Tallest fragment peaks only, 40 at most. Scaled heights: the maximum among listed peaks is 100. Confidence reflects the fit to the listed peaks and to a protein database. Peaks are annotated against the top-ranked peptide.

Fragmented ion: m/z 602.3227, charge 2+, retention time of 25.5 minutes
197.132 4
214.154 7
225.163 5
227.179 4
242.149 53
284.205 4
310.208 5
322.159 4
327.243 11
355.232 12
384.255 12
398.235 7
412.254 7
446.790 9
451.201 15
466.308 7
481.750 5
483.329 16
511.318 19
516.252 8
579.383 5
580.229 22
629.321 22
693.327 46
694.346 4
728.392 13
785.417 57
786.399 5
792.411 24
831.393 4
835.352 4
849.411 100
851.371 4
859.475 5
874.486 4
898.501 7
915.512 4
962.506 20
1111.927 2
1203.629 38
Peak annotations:
a3 214.154
b3 242.149
y2 322.159
b4 355.232
b5 412.254
y3 451.201
y8^2+ 481.750
a6 483.329
b6 511.318
y4 580.229
y5-64 629.321
y5 693.327
y6-64 728.392
y7-64 785.417
y7-18 831.393
y7 849.411
y8-64 898.501
y8 962.506
precursor 1203.629
Proposed sequence: AGLLGVLEEM(+15.99)R [99%]
Mods: oxidation on M10; Elemental formula: C51H90N14O17S; Theoretical neutral mass: 1202.6329 Da; Precursor error: -1.7 ppm; Bond coverage: 7 of 10; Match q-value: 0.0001; Precursor neutral mass: 1202.631 Da

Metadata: The sample derives from Dicentrarchus labrax. Sample conditions: run type: pooled QC. Digested with trypsin. Instrument used: TripleTOF 5600.